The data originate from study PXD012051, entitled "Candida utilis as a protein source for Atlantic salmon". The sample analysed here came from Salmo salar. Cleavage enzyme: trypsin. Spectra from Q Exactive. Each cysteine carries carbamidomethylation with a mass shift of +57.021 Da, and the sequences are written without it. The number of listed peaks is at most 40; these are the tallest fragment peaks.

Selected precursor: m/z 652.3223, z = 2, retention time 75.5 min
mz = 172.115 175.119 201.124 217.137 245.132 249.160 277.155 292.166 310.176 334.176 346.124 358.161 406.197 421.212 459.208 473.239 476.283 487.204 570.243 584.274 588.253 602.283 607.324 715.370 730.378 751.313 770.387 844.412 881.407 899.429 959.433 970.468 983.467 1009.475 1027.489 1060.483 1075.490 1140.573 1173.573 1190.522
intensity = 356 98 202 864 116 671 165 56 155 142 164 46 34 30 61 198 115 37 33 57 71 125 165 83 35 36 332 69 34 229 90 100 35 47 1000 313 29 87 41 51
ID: YLGAEYMSTIR (confidence 99%)
Modifications: none; Formula: C58H90N14O18S; Precursor mass error: +1.7 ppm; Share of listed intensity explained: 48%; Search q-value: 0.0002; Observed mass: 1302.630 Da; Termini: one end was not made by the enzyme; Order not fixed by the main ion series: S8-I10
Peak assignments:
ion	m/z
y1	175.12
a2	249.16
b2	277.16
b3	334.18
y4	476.28
y5	607.32
y6	770.39
y7	899.43
y8	970.47
y9-H2O	1009.48
y9	1027.49
y10	1140.57